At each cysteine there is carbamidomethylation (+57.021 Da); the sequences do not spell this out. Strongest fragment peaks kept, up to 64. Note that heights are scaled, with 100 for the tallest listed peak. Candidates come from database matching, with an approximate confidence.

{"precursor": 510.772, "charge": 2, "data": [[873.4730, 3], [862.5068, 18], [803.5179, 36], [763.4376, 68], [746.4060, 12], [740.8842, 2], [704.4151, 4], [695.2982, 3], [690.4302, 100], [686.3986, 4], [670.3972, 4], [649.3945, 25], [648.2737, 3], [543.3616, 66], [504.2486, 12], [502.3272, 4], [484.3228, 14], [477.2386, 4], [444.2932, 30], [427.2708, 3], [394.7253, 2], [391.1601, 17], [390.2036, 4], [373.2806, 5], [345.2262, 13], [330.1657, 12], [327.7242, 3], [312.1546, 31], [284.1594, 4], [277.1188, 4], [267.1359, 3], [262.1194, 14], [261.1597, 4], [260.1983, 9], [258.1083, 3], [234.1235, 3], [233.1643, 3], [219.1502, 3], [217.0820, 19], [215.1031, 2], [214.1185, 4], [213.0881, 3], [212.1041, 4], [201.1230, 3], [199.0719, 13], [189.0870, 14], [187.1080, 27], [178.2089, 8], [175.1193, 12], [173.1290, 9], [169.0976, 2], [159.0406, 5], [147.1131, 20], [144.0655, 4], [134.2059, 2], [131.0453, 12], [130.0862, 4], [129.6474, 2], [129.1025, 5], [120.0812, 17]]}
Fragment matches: 120.0812 -> imm. F, 129.1025 -> y1-H2O, 130.0862 -> y1-NH3, 131.0453 -> a1, 147.1131 -> y1, 159.0406 -> b1, 258.1083 -> b2, 260.1983 -> y2, 373.2806 -> y3, 390.2036 -> internal FEL, 391.1601 -> internal NFE, 502.3272 -> y4, 504.2486 -> internal NFEL, 649.3945 -> y5, 746.4060 -> y6-NH3, 763.4376 -> y6, 862.5068 -> y7
Interpretation: (carb)-DVNFELIK, 0.90
PTMs: carbamylation on the N-terminus
Stretches of unproven order: none

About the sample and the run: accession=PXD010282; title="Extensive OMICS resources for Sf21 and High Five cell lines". Organisms in this study: Spodoptera frugiperda and Trichoplusia ni. Experimental condition: strain: High Five; material: cells; extract: tryptic peptides, high pH reversed-phase prefractionated; method: MaxQuant Andromeda peak list, HCD FTMS. The protein sample was treated with trypsin for digestion. Fragment m/z values are singly charged equivalents where a charge could be assigned, and as recorded otherwise.